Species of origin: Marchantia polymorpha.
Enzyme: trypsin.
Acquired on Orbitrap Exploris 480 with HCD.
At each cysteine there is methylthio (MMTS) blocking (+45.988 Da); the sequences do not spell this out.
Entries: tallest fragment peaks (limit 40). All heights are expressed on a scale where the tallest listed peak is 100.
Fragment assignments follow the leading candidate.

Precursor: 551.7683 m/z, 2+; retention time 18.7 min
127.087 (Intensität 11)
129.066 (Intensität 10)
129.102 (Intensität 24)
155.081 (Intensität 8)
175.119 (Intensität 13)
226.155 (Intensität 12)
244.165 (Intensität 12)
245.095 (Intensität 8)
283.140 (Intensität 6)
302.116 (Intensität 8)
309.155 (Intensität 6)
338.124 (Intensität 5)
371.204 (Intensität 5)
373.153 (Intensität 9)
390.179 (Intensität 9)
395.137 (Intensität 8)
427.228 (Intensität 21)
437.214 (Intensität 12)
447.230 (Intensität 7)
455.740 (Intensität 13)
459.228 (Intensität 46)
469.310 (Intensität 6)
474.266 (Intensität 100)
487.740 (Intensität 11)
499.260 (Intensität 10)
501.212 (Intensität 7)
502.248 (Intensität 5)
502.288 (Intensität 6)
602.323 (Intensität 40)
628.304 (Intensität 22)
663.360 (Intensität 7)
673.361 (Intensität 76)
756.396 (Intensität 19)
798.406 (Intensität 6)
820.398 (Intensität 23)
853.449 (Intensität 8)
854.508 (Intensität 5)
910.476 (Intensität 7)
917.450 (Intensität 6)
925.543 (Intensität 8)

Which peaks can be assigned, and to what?
  175.119 y1 +R
  474.266 y4 +PTT
  602.323 y5 +Q
  673.361 y6 +A
  820.398 y7 +M(+15.99)
  917.450 y8 +P
  459.228 y8²⁺
  487.740 y9²⁺ +G
  129.066 b2 +GA
  283.140 b4 +GP
  501.212 b6 +M(+15.99)A
  756.396 y7-CH4SO
  853.449 y8-CH4SO
  427.228 y8-CH4SO²⁺
  910.476 y9-CH4SO
  455.740 y9-CH4SO²⁺
  437.214 b6-CH4SO
  127.087 GP-CO internal
  155.081 GP internal
  245.095 PM(+15.99) internal
  302.116 GPM(+15.99) internal
  373.153 AGPM(+15.99) internal

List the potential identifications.
GAGPM(+15.99)AQPTTR (0.99)